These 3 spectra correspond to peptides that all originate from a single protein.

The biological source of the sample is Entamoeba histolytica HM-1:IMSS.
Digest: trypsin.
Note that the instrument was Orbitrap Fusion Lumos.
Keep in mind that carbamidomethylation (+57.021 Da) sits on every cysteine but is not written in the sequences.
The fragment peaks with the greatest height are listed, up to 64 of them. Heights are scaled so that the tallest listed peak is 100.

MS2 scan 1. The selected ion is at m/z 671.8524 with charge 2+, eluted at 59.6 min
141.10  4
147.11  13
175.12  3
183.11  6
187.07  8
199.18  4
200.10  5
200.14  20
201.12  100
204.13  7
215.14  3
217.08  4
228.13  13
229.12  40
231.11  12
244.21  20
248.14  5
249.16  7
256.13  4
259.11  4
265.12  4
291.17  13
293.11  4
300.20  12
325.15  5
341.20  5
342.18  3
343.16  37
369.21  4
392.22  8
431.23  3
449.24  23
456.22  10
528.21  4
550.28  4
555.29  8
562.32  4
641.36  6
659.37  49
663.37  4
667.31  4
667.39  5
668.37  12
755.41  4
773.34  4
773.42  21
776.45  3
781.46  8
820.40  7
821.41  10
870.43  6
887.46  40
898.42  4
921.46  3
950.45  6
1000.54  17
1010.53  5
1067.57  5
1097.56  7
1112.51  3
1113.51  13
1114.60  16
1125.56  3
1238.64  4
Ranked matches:
* DINLNNPLGTSGK [secure]
Annotation: 147.11 y1 | 200.14 internal IN-CO | 201.12 a2 | 204.13 y2 | 228.13 internal IN | 229.12 b2 | 291.17 y3 | 325.15 b3-H2O | 342.18 internal NLN | 343.16 b3 | 369.21 internal PLGT | 392.22 y4 | 431.23 y5-H2O | 449.24 y5 | 562.32 y6 | 641.36 y7-H2O | 659.37 y7 | 667.31 b6-NH3 | 755.41 y8-H2O | 773.42 y8 | 870.43 y9-NH3 | 887.46 y9 | 1000.54 y10 | 1097.56 y11-NH3 | 1114.60 y11

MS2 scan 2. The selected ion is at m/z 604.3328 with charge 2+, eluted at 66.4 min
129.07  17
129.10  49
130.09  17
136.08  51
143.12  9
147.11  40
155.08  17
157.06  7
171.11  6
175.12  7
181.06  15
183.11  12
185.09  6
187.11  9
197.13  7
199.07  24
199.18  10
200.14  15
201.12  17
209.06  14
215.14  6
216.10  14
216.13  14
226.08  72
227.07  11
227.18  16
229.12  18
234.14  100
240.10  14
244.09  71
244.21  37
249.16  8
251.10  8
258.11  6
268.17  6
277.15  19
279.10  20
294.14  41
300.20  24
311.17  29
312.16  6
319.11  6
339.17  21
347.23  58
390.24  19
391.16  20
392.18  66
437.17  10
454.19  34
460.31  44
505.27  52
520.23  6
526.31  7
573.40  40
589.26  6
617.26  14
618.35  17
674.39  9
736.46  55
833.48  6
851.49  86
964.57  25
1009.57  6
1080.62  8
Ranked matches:
* ENIDYLLISK [secure]
Annotation: 129.10 y1-H2O | 130.09 y1-NH3 | 136.08 immonium Y | 147.11 y1 | 183.11 internal IS-H2O | 199.18 internal LL-CO | 201.12 internal IS | 216.10 a2 | 216.13 y2-H2O | 226.08 b2-H2O | 227.07 b2-NH3 | 227.18 internal LL | 229.12 internal ID | 234.14 y2 | 244.09 b2 | 249.16 internal YL-CO | 251.10 internal DY-CO | 277.15 internal YL | 279.10 internal DY | 339.17 b3-H2O | 347.23 y3 | 390.24 internal YLL | 392.18 internal IDY | 454.19 b4-H2O | 460.31 y4 | 505.27 internal IDYL | 573.40 y5 | 617.26 b5-H2O | 736.46 y6 | 833.48 y7-H2O | 851.49 y7 | 964.57 y8

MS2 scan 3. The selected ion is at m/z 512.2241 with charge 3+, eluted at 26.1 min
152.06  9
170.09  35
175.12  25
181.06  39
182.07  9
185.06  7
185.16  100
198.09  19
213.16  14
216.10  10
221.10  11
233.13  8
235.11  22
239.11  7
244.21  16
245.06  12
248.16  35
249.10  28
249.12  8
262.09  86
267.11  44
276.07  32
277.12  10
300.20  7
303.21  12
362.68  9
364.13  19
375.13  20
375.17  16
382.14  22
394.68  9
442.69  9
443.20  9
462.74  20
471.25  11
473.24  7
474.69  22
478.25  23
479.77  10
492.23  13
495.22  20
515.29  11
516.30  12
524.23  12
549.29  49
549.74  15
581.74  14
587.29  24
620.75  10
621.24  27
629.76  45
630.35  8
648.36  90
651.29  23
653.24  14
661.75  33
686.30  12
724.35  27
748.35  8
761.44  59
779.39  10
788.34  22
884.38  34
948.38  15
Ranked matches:
* VICDVCHNTNM[+15.9949]R [secure]
Annotation: 175.12 y1 | 185.16 a2 | 213.16 b2 | 362.68 y6-CH4SO²⁺ | 375.13 internal CDV | 394.68 y6²⁺ | 442.69 b7²⁺ | 443.20 b7²⁺+i | 473.24 y4-CH4SO | 474.69 y7²⁺ | 492.23 y8-CH4SO²⁺ | 524.23 y8²⁺ | 549.74 y9-CH4SO²⁺ | 581.74 y9²⁺ | 587.29 b5 | 629.76 y10-CH4SO²⁺ | 651.29 y5 | 653.24 y10-NH3²⁺ | 661.75 y10²⁺ | 724.35 y6-CH4SO | 788.34 y6 | 884.38 b7 | 948.38 y7
Likely co-fragmented peptide: NM[+15.9949]IVATETK (2+, m/z 511.76): 248.16 y2 | 262.09 b2 | 375.17 b3 | 478.25 y4 | 549.29 y5 | 648.36 y6 | 761.44 y7

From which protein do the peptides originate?
Ubiquitin carboxyl-terminal hydrolase (EHI_012290, C4LTM2).

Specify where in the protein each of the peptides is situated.
ENIDYLLISK (98-107), DINLNNPLGTSGK (311-323), VICDVCHNTNMR (431-442).

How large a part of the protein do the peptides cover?
Coverage = 35/880 residues = 4%.